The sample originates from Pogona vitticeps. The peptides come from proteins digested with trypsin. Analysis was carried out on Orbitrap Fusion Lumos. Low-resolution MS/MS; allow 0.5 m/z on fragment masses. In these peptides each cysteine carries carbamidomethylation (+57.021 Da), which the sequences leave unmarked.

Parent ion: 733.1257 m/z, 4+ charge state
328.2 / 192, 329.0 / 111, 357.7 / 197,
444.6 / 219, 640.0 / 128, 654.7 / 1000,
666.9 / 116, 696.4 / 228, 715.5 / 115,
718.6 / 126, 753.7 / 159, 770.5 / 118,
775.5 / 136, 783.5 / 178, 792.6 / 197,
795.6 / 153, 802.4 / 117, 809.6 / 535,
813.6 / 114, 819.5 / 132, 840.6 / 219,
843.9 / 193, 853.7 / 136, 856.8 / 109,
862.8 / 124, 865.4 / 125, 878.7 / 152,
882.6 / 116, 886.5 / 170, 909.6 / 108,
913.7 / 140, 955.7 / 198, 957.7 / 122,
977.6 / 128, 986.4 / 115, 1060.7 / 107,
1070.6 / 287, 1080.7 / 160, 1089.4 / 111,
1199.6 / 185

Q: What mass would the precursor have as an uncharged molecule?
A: In daltons, 2928.474, from (m/z − 1.00728) × 4.

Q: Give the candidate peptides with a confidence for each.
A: {"HKSDVEIPATVTAFSFEDDSVPISPLK": "high"}

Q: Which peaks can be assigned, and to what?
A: 640.0 is b12^2+ | 654.7 is y6 | 696.4 is b6 | 753.7 is y7 | 783.5 is b15-H2O^2+ | 792.6 is b15^2+ or b7-NH3 | 809.6 is b7 | 840.6 is y8 | 955.7 is y9 | 977.6 is b9 | 1060.7 is b10-H2O | 1070.6 is y10 | 1089.4 is b20^2+ | 1199.6 is y11

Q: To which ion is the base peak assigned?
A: m/z 654.7 is assigned as y6, that is, the last 6 residues (PISPLK), charge 1+.

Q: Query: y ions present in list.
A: y6, y7, y8, y9, y10 and y11.

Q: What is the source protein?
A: Gamma-adducin isoform X1 (ADD3, A0A6J0SKV8), residues 397 to 423.

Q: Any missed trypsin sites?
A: The sequence shows 1: after K2.